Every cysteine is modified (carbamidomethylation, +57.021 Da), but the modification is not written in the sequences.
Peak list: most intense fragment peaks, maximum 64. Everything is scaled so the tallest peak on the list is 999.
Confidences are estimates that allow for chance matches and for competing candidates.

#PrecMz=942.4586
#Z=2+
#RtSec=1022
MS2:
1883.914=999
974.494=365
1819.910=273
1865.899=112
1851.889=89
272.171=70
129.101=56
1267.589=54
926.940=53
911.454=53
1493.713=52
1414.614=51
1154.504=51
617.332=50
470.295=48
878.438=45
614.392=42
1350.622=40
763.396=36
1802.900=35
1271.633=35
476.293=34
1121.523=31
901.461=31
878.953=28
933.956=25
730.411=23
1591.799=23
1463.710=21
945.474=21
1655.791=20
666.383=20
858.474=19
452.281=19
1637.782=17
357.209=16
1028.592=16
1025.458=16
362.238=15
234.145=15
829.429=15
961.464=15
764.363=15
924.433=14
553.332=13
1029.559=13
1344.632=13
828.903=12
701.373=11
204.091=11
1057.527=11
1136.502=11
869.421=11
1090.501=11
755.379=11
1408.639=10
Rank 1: IDKLM(ox)IEM(ox)DGTENKSK [99%]
PTMs: oxidation on M5 and oxidation on M8
Error: +0.5 ppm
Explained intensity: 54%
Cleavages seen: 12 of 15
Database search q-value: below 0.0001
Species: Homo sapiens
Measured neutral mass: 1882.903 Da
Order not fixed by the main ion series: I1-D2, G10-E12
Fragment matches:
234.145  y2
357.209  b3
362.238  y3
452.281  b4-H2O
470.295  b4
553.332  b5-CH4SO
617.332  b5
730.411  b6
763.396  y7
764.363  y13²⁺
869.421  b15²⁺
878.438  y8
933.956  parent-NH3²⁺
961.464  y9-CH4SO
1025.458  y9
1057.527  b9-CH4SO
1090.501  y10-CH4SO
1121.523  b9
1136.502  y10-H2O
1154.504  y10
1267.589  y11
1344.632  b12-CH4SO
1350.622  y12-CH4SO
1408.639  b12
1414.614  y12
1463.710  y13-CH4SO
1591.799  y14-CH4SO
1637.782  y14-H2O
1655.791  y14
1883.914  parent

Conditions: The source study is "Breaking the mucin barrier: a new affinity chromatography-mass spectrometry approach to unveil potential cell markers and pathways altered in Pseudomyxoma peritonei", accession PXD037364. Species in the dataset: Homo sapiens and Trypanosoma cruzi cruzi. The study develops an affinity chromatography protocol to deplete glycoproteins, albumin and immunoglobulins from mucinous pseudomyxoma peritonei tumours so that their proteome can be measured. Soft and hard mucin samples from low- and high-grade tumours were compared with control appendix and normal colon tissue by SWATH label-free quantification. Proteins were digested with trypsin. Which instrument? TripleTOF 6600.